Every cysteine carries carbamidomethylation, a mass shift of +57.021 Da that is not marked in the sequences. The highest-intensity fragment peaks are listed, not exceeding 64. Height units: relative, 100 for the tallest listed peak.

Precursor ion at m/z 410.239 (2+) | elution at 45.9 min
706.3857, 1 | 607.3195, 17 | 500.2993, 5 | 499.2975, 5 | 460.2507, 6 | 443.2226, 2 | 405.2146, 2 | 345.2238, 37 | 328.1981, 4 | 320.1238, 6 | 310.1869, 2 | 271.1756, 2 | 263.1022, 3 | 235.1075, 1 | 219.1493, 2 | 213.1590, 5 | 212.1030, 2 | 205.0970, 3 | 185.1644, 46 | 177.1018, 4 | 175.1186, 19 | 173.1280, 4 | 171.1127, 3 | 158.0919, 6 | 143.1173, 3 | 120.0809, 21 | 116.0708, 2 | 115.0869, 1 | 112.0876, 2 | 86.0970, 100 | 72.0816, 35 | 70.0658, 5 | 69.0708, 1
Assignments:
86.0970,immonium L/I
185.1644,a2
345.2238,y3
72.0816,immonium V
120.0809,immonium F
175.1186,y1
607.3195,y5
158.0919,y1-NH3
320.1238,internal-FDG
460.2507,y4
213.1590,b2
328.1981,y3-NH3
171.1127,internal-GL
143.1173,internal-GL-CO
263.1022,internal-FD
112.0876,immonium R-NH3
443.2226,y4-NH3
271.1756,y2-NH3
706.3857,y6
235.1075,internal-FD-CO
Possible sequences:
  LVFDGLR | confident
Modifications: none; Calculated mass: 818.4650 Da; Cleavages seen: 5 of 6; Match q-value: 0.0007; Species: Homo sapiens; Residues whose order the peaks leave open: G5-L6

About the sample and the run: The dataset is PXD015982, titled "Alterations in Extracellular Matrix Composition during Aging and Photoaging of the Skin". The sample was prepared from Homo sapiens. Sample conditions: material: skin, inner arm (sun-protected). Proteins were proteolysed with trypsin. What were the spectra measured on? LTQ Orbitrap Velos.